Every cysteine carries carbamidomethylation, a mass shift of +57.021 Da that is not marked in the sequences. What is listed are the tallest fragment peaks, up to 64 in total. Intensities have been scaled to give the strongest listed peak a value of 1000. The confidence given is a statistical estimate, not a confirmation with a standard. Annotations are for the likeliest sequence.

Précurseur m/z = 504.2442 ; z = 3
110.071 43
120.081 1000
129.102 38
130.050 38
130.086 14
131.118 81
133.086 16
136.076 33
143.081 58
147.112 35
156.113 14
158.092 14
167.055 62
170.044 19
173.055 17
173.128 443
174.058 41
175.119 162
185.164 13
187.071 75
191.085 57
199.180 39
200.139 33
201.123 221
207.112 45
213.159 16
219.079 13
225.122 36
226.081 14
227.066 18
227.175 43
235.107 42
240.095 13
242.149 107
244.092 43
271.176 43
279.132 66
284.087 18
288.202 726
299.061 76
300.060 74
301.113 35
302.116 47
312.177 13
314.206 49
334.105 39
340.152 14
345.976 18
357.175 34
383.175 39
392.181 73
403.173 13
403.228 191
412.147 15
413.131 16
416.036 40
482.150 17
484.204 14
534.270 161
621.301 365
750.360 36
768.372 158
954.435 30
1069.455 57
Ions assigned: y1 = 175.12, y2 = 288.20, y3 = 403.23, y4 = 534.27, y5 = 621.30, y6 = 768.37, y8 = 954.44, y9 = 1069.46, b2 = 201.12, b3 = 314.21, y1-NH3 = 158.09, y2-NH3 = 271.18, y6-H2O = 750.36, a2 = 173.13, internal DG = 173.06, internal GE = 187.07, internal SM-CO = 191.09, internal LL-CO = 199.18, internal FS-CO = 207.11, internal SM = 219.08, internal LL = 227.18, internal FS = 235.11, internal LQ = 242.15, internal QD = 244.09, internal QDG = 301.11, internal SMD = 334.11, internal LQD = 357.18, immonium F = 120.08
Peptide: SLLQDGEFSMDLR, near certain
PTMs: none
Calculated monoisotopic mass: 1509.7133 Da
Precursor mass error: -1.7 ppm
Explained intensity: 78%
Bonds covered: 10 of 12
Measured neutral mass: 1509.711 Da

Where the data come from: Biological source: Homo sapiens. The sample: clinical group: rheumatoid arthritis; material: CD8+ T cells; treatment: tocilizumab; time: 4 months; method: LC-MS/MS Q Exactive. Fragmentation: HCD.